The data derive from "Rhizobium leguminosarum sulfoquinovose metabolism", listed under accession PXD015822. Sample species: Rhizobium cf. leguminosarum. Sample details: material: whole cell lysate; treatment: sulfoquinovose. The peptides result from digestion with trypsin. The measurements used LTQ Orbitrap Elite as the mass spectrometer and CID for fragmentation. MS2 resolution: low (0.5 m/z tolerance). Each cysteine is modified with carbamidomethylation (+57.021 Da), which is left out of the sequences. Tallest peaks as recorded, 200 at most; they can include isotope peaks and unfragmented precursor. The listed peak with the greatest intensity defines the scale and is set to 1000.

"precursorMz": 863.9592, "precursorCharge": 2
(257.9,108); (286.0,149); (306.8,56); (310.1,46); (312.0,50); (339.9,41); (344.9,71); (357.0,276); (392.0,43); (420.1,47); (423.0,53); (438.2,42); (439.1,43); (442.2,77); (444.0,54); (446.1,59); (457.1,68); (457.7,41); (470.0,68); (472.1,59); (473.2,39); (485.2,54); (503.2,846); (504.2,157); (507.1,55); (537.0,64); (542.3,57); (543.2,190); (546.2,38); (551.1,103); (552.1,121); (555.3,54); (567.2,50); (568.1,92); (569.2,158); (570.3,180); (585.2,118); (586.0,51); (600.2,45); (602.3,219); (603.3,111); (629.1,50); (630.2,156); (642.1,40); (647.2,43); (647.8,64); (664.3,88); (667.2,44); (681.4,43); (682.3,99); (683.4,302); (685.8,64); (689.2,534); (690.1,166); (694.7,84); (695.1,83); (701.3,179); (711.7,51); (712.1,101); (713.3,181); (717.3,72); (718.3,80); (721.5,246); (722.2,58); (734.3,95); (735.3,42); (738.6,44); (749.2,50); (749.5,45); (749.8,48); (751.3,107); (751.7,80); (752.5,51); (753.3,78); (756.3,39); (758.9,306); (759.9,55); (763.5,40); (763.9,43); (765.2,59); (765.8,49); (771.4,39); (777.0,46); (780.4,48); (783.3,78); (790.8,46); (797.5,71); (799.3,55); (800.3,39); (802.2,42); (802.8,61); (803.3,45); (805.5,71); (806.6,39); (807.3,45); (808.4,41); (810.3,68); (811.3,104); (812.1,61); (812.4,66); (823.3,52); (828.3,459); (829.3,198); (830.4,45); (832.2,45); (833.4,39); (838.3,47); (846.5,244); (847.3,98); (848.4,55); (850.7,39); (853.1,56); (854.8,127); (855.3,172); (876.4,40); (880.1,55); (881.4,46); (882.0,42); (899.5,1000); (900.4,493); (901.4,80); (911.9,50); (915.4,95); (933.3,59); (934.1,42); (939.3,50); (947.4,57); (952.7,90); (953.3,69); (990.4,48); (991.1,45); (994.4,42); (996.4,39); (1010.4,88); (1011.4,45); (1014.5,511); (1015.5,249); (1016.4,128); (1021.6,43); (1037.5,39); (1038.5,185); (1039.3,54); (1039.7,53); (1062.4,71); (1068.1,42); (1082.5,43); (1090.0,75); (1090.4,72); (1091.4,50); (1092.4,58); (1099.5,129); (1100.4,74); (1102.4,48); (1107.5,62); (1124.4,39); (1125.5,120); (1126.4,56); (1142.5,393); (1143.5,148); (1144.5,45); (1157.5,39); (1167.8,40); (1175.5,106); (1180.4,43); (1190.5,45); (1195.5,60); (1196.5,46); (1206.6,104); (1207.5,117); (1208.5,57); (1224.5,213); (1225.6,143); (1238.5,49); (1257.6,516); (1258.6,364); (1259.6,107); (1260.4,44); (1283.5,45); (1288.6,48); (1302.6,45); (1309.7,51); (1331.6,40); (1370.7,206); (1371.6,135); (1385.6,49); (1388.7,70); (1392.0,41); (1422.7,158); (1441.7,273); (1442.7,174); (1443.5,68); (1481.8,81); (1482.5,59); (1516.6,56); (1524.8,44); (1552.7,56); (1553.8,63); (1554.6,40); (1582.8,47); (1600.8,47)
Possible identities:
* WVALDQDPISVGTVAR (confident)
Mods: none
Chemical formula: C77H123N21O24
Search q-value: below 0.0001
Observed mass: 1725.904 Da
Order not shown by the fragments: W1-V2, P8-I9, T13-V14
Fragment assignments: 286.0 (b2); 357.0 (b3); 442.2 (a4); 446.1 (y4); 485.2 (y5-H2O); 503.2 (y5); 504.2 (y5 13C); 567.2 (b5-H2O); 585.2 (b5); 586.0 (b5 13C); 602.3 (y6); 603.3 (y6 13C); 689.2 (y7); 690.1 (y7 13C); 713.3 (b6); 721.5 (y14 2+); 810.3 (b7-H2O); 811.3 (b7-NH3); 812.1 (b7-NH3 13C); 828.3 (b7); 829.3 (b7 13C); 854.8 (p-H2O 2+); 881.4 (y9-H2O); 899.5 (y9); 900.4 (y9 13C); 1010.4 (a9); 1014.5 (y10); 1015.5 (y10 13C); 1038.5 (b9); 1107.5 (b10-H2O); 1125.5 (b10); 1126.4 (b10 13C); 1142.5 (y11); 1143.5 (y11 13C); 1206.6 (b11-H2O); 1207.5 (b11-NH3); 1208.5 (b11-NH3 13C); 1224.5 (b11); 1225.6 (b11 13C); 1257.6 (y12); 1258.6 (y12 13C); 1370.7 (y13); 1371.6 (y13 13C); 1441.7 (y14); 1442.7 (y14 13C); 1481.8 (b14); 1552.7 (b15); 1553.8 (b15 13C)